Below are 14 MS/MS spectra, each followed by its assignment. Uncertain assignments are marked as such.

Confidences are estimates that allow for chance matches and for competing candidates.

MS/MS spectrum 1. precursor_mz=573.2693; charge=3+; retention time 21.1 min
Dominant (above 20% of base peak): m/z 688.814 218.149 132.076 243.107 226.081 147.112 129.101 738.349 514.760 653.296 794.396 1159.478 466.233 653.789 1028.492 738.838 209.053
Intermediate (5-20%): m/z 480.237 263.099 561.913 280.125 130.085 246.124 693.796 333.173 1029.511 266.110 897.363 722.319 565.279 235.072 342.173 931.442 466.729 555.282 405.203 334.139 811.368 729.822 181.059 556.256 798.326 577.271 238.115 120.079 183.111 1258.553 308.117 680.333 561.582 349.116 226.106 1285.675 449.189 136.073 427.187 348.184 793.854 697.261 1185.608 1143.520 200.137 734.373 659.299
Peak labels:
* 120.08 = Imm-F
* 129.10 = y1-H2O
* 130.09 = y1-NH3
* 147.11 = y1
* 200.14 = y2-H2O
* 218.15 = y2
* 226.08 = b2-NH3
* 235.07 = AM(+31.99) internal
* 243.11 = b2
* 333.17 = y3
* 334.14 = VAM(+31.99) internal
* 342.17 = b3
* 349.12 = AM(+31.99)N internal
* 466.23 = y8^2
* 480.24 = y4
* 514.76 = y9^2
* 653.30 = y11^2
* 688.81 = y12^2
* 729.82 = y13-NH3^2
* 738.35 = y13^2
* 793.85 = y14-NH3^2
* 794.40 = y7
* 931.44 = y8
* 1028.49 = y9
Peptide matches:
- NQVAM(+31.99)NPHNTVFDAK [very likely]
Mass error: -1.7 ppm
Explained intensity: 57%
Bond coverage: 10 of 14
Order taken from the database: N1-Q2, M5-N6, N9-V11

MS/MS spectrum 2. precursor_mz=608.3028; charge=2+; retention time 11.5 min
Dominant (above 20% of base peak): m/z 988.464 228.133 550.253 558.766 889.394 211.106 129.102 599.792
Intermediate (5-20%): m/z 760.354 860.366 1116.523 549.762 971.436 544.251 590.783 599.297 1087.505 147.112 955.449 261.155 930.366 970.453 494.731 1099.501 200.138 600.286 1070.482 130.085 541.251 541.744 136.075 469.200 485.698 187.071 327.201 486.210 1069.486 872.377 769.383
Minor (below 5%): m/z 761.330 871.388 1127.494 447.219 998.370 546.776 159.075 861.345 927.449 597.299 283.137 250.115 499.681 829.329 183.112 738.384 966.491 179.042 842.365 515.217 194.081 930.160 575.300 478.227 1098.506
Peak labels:
* 129.10 = y1-H2O
* 130.09 = y1-NH3
* 136.08 = Imm-Y
* 147.11 = y1
* 200.14 = a2
* 211.11 = b2-NH3
* 228.13 = b2
* 261.16 = y2
* 327.20 = b3
* 469.20 = y4
* 478.23 = b8^2
* 494.73 = y8^2
* 549.76 = y9-H2O^2
* 550.25 = y9-NH3^2
* 558.77 = y9^2
* 597.30 = y5
* 599.30 = p-H2O^2
* 599.79 = p-NH3^2
* 760.35 = y6
* 871.39 = y7-H2O
* 872.38 = y7-NH3
* 889.39 = y7
* 927.45 = a8
* 955.45 = b8
* 970.45 = y8-H2O
* 971.44 = y8-NH3
* 988.46 = y8
* 1069.49 = b9
* 1098.51 = y9-H2O
* 1099.50 = y9-NH3
* 1116.52 = y9
Peptide matches:
- VQVEYKGENK, carrying a sodium ion in place of a proton (+21.982 Da) at an undetermined site [very likely]

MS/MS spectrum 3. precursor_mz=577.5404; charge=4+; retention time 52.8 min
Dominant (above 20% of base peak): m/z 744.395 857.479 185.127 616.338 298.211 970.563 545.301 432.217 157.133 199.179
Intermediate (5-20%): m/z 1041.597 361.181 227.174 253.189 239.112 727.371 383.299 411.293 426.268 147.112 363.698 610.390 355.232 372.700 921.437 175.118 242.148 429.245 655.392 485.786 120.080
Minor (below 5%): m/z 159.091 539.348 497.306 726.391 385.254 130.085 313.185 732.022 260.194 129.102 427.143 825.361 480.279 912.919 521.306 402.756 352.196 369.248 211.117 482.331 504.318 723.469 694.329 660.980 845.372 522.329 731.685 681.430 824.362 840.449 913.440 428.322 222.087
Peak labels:
* 129.10 = y1-H2O
* 130.09 = y1-NH3
* 147.11 = y1
* 429.25 = y9^2
* 485.79 = y10^2
* 521.31 = y11^2
* 545.30 = y5
* 616.34 = y6
* 840.45 = y9-NH3
* 857.48 = y9
* 970.56 = y10
* 1041.60 = y11
Peptide matches:
- Q(+0.98)EPMVRHEAGEALGAIADPSVK with an M+1 precursor [toss-up]
- QEPMVRHEAGEALGAIADPSVK with an M+2 precursor [long shot]

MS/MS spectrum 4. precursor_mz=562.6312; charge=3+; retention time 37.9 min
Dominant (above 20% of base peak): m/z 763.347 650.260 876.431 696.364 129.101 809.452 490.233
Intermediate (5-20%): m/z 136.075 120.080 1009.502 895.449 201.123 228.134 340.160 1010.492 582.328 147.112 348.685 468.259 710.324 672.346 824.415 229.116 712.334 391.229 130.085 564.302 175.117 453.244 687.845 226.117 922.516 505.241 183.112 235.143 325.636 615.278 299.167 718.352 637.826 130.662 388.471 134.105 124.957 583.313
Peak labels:
* 175.12 = y1
* 201.12 = a2
* 226.12 = PQ internal
* 228.13 = NI internal
* 229.12 = b2
* 325.64 = y5^2
* 340.16 = PQN internal
* 348.69 = b6^2
* 453.24 = PQNI internal
* 490.23 = y4
* 582.33 = b5
* 650.26 = y5
* 696.36 = b6
* 763.35 = y6
* 809.45 = b7
* 876.43 = y7
Peptide matches:
- DLKPQNILLC(+57.02)NNSR with an M+1 precursor [near certain]
Explained intensity: 57%
Bond coverage: 8 of 13
Order taken from the database: D1-L2, K3-Q5, N11-S13

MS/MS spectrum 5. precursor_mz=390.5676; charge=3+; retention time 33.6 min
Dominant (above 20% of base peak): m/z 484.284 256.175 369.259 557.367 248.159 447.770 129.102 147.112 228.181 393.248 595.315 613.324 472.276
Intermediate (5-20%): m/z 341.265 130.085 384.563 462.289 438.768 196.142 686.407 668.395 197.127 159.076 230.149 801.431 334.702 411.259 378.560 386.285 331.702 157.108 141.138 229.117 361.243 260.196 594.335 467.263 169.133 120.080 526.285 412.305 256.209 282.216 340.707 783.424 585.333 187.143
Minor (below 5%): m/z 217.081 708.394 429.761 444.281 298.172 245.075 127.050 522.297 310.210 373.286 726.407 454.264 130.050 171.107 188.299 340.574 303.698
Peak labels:
* 120.08 = b2-NH3^2
* 129.10 = y1-H2O
* 130.09 = y1-NH3
* 147.11 = y1
* 169.13 = LT(-18.01)-CO internal
* 197.13 = LT(-18.01) internal
* 217.08 = DE-CO internal
* 228.18 = a2
* 229.12 = LD internal
* 230.15 = y2-H2O
* 245.08 = DE internal
* 248.16 = y2
* 256.18 = b2
* 298.17 = T(-18.01)LT internal
* 310.21 = LT(-18.01)L internal
* 334.70 = y6-H2O^2
* 341.27 = a3
* 361.24 = y3
* 369.26 = b3
* 384.56 = p-H2O^3
* 411.26 = LT(-18.01)LT internal
* 444.28 = y4
* 467.26 = b4-NH3
* 484.28 = b4
* 557.37 = y5
* 585.33 = a5
* 595.32 = b5-H2O
* 613.32 = b5
* 668.40 = y6-H2O
* 686.41 = y6
* 708.39 = b6-H2O
* 726.41 = b6
* 783.42 = y7-H2O
* 801.43 = y7
Peptide matches:
- RVLDELT(-18.01)LTK [toss-up]
- RVLDE(-18.01)LTLTK [long shot]

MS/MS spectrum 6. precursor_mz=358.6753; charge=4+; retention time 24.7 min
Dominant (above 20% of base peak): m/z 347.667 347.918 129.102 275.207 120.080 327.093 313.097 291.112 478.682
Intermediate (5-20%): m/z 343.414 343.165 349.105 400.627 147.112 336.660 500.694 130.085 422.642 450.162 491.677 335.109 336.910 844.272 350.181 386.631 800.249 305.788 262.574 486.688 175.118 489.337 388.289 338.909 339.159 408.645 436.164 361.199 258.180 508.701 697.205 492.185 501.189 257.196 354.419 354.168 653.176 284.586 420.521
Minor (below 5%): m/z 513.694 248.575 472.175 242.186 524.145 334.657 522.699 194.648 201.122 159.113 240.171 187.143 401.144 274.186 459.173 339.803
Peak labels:
* 120.08 = Imm-F
* 129.10 = y1-H2O
* 130.09 = y1-NH3
* 147.11 = y1
* 194.65 = y3^2
* 257.20 = y2-H2O
* 258.18 = y2-NH3
* 275.21 = y2
* 354.17 = p-H2O^4
* 354.42 = p-NH3^4
* 388.29 = y3
* 489.34 = y4
* 697.21 = b6
* 844.27 = b7
Peptide matches:
- TNAENEFVTIKK with a calcium ion in place of two protons (+37.947 Da) (unlocalised) [very likely]

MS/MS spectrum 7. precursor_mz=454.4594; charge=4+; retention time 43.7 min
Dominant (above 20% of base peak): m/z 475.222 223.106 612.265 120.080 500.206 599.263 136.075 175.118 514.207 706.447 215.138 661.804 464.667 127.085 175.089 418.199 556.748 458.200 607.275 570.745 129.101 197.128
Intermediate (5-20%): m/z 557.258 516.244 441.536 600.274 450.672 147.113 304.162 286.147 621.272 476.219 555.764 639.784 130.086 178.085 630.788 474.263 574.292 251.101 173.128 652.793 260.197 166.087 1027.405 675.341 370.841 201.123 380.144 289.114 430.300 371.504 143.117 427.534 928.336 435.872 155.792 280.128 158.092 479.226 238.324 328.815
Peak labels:
* 136.08 = Imm-Y
* 158.09 = y1-NH3
* 175.12 = y1
* 223.11 = a2
* 251.10 = b2
* 286.15 = y2-H2O
* 304.16 = y2
* 380.14 = b3
* 418.20 = y3
* 458.20 = y4-NH3
* 475.22 = y4
* 557.26 = y5-NH3
* 574.29 = y5
* 652.79 = y12-H2O^2
* 661.80 = y12^2
* 675.34 = y6
* 928.34 = b8
* 1027.41 = b9
Peptide matches:
- SYELPDGQVITVGNER with a calcium ion in place of two protons (+37.947 Da) (unlocalised) [very likely]

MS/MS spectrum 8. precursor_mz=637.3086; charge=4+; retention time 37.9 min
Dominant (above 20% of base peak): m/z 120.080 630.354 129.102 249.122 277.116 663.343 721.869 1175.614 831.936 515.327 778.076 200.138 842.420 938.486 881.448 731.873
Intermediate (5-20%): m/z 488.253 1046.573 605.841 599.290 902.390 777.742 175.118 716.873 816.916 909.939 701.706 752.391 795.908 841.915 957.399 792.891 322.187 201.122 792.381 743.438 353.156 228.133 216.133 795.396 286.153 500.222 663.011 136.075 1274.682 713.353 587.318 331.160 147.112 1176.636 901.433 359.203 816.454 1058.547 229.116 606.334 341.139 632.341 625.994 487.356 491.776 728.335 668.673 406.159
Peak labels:
* 120.08 = Imm-F
* 175.12 = y1
* 353.16 = b3
* 500.22 = b4
* 515.33 = y4
* 599.29 = b5
* 630.35 = y5
* 713.35 = y12-NH3^2
* 721.87 = y12^2
* 728.34 = b6
* 743.44 = y6
* 795.40 = y13^2
* 901.43 = y16-NH3^2
* 902.39 = b16^2
* 909.94 = y16^2
* 957.40 = b9
Peptide matches:
- TNHFVEGGDFGNREDQIN(+0.98)NLLR [very likely]
Mass error: +4.2 ppm
Explained intensity: 32%
Bond coverage: 10 of 21
Order taken from the database: T1-H3, G7-D9, G11-Q16, N19-L21

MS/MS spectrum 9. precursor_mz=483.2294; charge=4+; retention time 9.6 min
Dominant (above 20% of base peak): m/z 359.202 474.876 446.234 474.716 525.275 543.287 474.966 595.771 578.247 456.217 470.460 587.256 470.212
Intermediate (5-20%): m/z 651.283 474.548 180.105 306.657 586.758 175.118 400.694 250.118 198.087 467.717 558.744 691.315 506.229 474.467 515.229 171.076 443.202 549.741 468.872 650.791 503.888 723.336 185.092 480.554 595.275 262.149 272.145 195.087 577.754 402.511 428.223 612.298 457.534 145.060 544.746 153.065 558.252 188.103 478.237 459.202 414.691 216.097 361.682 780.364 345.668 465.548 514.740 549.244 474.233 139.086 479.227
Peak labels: no assignments
Peptide matches: no reliable match

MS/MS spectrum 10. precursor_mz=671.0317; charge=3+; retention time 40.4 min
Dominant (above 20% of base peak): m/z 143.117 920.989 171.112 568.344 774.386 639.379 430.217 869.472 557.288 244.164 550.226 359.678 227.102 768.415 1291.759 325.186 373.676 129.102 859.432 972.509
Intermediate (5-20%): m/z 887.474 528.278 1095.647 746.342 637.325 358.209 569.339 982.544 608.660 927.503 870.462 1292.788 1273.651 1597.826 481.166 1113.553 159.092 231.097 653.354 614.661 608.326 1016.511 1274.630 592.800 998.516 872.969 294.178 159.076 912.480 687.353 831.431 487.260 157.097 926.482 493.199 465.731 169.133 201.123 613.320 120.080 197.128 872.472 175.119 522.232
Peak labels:
* 129.10 = y1-H2O
* 143.12 = a2
* 169.13 = PV-CO internal
* 171.11 = b2
* 197.13 = PV internal
* 231.10 = TE internal
* 244.16 = y2
* 325.19 = PLN internal
* 358.21 = y3
* 550.23 = PE(+57.02)EH internal
* 568.34 = y5
* 613.32 = b11-H2O^2
* 639.38 = y6
* 746.34 = PE(+57.02)EHPV internal
* 768.42 = y7
* 869.47 = y8
* 872.47 = y15^2
* 872.97 = y15^2 isotope
* 912.48 = y16-NH3^2
* 920.99 = y16^2
* 982.54 = y9
* 1095.65 = y10
* 1291.76 = y12
Peptide matches:
- VAPE(+57.02)EHPVLLTEAPLNPK [long shot]
- VAPEE(+57.02)HPVLLTEAPLNPK [long shot]
- VAPEEH(+57.02)PVLLTEAPLNPK [long shot]

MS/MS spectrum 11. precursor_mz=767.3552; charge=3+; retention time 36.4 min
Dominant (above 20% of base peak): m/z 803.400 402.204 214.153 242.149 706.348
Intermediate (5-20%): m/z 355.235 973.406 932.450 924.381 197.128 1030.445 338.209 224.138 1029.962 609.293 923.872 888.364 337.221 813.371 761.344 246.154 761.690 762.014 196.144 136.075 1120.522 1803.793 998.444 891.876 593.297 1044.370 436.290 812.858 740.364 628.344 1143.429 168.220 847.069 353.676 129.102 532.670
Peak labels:
* 214.15 = a2
* 224.14 = b2-H2O
* 242.15 = b2
* 246.15 = y2
* 337.22 = b3-H2O
* 338.21 = b3-NH3
* 353.68 = y6^2
* 355.24 = b3
* 402.20 = y7^2
* 436.29 = b4-H2O
* 609.29 = y5
* 706.35 = y6
* 761.34 = p-H2O^3
* 761.69 = p-NH3^3
* 803.40 = y7
* 812.86 = y14^2
* 888.36 = y15^2
* 891.88 = y16-CH4SO^2
* 923.87 = y16^2
* 924.38 = y16^2 isotope
* 932.45 = y8
* 973.41 = y17^2
* 1029.96 = y18^2
* 1120.52 = y10
Peptide matches:
- QLIVAC(+47.98)NKM(+15.99)DSTEPPFSEAR [very likely]
Mass error: -1.0 ppm
Explained intensity: 76%
Bond coverage: 11 of 19
Order taken from the database: Q1-L2, N7-D10, S11-T12, F16-E18, A19-R20

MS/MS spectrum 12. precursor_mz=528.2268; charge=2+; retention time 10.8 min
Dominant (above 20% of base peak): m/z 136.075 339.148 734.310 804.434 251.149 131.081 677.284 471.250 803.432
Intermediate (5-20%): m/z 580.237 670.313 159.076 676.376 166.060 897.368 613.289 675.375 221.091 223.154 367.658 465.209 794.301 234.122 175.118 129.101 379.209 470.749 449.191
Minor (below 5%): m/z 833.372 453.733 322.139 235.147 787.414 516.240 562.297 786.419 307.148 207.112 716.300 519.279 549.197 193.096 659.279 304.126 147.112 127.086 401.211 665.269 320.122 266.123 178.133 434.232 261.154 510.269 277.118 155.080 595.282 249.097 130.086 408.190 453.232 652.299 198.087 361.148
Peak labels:
* 127.09 = GP-CO internal
* 129.10 = y1-H2O
* 130.09 = y1-NH3
* 131.08 = a2
* 136.08 = Imm-Y
* 147.11 = y1
* 155.08 = GP internal
* 159.08 = b2
* 193.10 = YG-CO internal
* 221.09 = YG internal
* 261.15 = y2
* 304.13 = b3-H2O
* 307.15 = y6-CH4SO^2
* 322.14 = b3
* 339.15 = y6^2
* 361.15 = b4-H2O
* 367.66 = y7^2
* 401.21 = y4-CH4SO
* 408.19 = y3
* 449.19 = y8^2
* 465.21 = y4
* 516.24 = y5-CH4SO
* 580.24 = y5
* 613.29 = y6-CH4SO
* 670.31 = y7-CH4SO
* 677.28 = y6
* 734.31 = y7
* 833.37 = y8-CH4SO
* 897.37 = y8
Peptide matches:
- SAYGPN(+0.98)GM(+15.99)NK [near certain]
Mass error: +0.1 ppm
Explained intensity: 60%
Bond coverage: 8 of 9
Order taken from the database: S1-A2

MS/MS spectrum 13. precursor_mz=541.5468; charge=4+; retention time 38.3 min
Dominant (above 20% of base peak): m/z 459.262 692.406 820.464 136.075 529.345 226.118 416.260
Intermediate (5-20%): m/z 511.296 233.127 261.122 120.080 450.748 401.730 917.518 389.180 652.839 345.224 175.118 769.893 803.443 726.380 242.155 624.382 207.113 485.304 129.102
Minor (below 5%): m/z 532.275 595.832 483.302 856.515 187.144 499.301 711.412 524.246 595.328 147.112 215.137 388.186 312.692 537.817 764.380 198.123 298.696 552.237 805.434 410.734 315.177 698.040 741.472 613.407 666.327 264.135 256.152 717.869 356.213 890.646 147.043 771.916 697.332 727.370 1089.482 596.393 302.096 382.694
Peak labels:
* 120.08 = Imm-F
* 129.10 = y1-H2O
* 147.11 = y1
* 256.15 = b5^2
* 298.70 = y5-NH3^2
* 312.69 = b6^2
* 315.18 = b3
* 356.21 = b7^2
* 483.30 = a5
* 485.30 = y4
* 511.30 = b5
* 537.82 = y9^2
* 595.33 = y10^2
* 595.83 = y10^2 isotope
* 613.41 = y5
* 624.38 = b6
* 652.84 = y11^2
* 711.41 = b7
* 717.87 = y12-NH3^2
* 726.38 = y12^2
* 769.89 = y13^2
* 856.52 = y7
Peptide matches:
- ASRPVLSFDDAFDKKPQLK with an M+1 precursor [near certain]
Explained intensity: 20%
Bond coverage: 11 of 18
Order taken from the database: A1-R3, P4-V5, A11-F12, D13-K14, P16-L18

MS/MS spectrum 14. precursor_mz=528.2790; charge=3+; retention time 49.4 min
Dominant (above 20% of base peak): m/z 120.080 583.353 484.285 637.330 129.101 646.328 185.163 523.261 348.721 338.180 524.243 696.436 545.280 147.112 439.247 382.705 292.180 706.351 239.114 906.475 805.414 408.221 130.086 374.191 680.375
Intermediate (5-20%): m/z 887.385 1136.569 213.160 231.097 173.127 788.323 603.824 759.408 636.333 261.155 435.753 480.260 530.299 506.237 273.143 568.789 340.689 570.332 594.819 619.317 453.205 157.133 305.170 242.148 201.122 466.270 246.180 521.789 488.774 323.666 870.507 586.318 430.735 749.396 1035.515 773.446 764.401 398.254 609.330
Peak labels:
* 129.10 = y1-H2O
* 130.09 = y1-NH3
* 147.11 = y1
* 173.13 = a2
* 185.16 = VL-CO internal
* 201.12 = b2
* 213.16 = VL internal
* 239.11 = TH internal
* 246.18 = y2
* 292.18 = y5^2
* 338.18 = b3
* 348.72 = y6^2
* 398.25 = y7^2
* 453.21 = b4
* 466.27 = y4-H2O
* 484.29 = y4
* 506.24 = b5-H2O
* 524.24 = b5
* 583.35 = y5
* 609.33 = a6
* 619.32 = b6-H2O
* 637.33 = b6
* 696.44 = y6
* 788.32 = b7
* 887.39 = b8
Peptide matches:
- SLHDALC(+47.98)VLVTHVK [very likely]
Mass error: -2.1 ppm
Explained intensity: 48%
Bond coverage: 11 of 13
Order taken from the database: S1-L2, T11-H12

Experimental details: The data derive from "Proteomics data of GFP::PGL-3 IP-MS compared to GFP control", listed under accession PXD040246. The biological source of the sample is Caenorhabditis elegans. Cleavage enzyme: trypsin. How were the spectra acquired? On Orbitrap Exploris 480, using HCD.